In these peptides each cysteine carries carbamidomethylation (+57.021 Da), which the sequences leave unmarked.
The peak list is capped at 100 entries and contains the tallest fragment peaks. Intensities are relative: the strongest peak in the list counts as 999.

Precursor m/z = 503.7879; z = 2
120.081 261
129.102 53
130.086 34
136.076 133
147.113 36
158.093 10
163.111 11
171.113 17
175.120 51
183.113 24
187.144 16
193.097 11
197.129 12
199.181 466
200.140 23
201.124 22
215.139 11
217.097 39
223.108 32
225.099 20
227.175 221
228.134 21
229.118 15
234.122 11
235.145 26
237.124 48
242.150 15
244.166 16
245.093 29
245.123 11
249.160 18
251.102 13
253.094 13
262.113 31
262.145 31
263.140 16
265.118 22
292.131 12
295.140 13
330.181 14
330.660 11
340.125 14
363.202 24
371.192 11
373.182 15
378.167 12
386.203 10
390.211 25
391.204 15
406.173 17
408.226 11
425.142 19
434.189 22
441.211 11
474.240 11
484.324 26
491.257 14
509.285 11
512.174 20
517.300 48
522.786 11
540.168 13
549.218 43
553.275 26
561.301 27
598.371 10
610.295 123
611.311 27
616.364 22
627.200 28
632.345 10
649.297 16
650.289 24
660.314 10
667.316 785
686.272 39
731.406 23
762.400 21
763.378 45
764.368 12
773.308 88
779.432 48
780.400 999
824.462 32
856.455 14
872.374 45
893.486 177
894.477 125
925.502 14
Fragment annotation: 136.076 -> imm(Y), 158.093 -> y1-NH3, 171.113 -> int(LG), 175.120 -> y1, 199.181 -> a2, 227.175 -> b2, 228.134 -> int(LGG), 245.123 -> y2-NH3, 292.131 -> int(YQ), 373.182 -> y3-NH3, 390.211 -> y3, 406.173 -> int(GGYQ), 553.275 -> y4, 610.295 -> y5, 650.289 -> y6-NH3, 667.316 -> y6, 763.378 -> y7-NH3, 780.400 -> y7, 893.486 -> y8
First choice: ILLGGYQSR, secure
Elemental formula: C45H75N13O13
Calculated monoisotopic mass: 1005.5607 Da
Precursor mass error: +0.5 ppm
Intensity explained: 62%
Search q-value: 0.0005
Source protein: Cell division cycle 5-like protein (CDC5L, Q99459)
Organism: Homo sapiens
Residues the ladder does not order: Q7-S8
Probable co-eluting peptide: FNLTYVSHDGDDK/3 at m/z 504.23, with 147.113 -> y1, 434.189 -> y4, 549.218 -> y5, 686.272 -> y6, 773.308 -> y7, 872.374 -> y8

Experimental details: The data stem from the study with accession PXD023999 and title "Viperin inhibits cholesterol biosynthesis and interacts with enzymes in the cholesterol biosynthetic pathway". The analysed material came from Homo sapiens. Cleavage enzyme: trypsin. Measured on Orbitrap Fusion (HCD).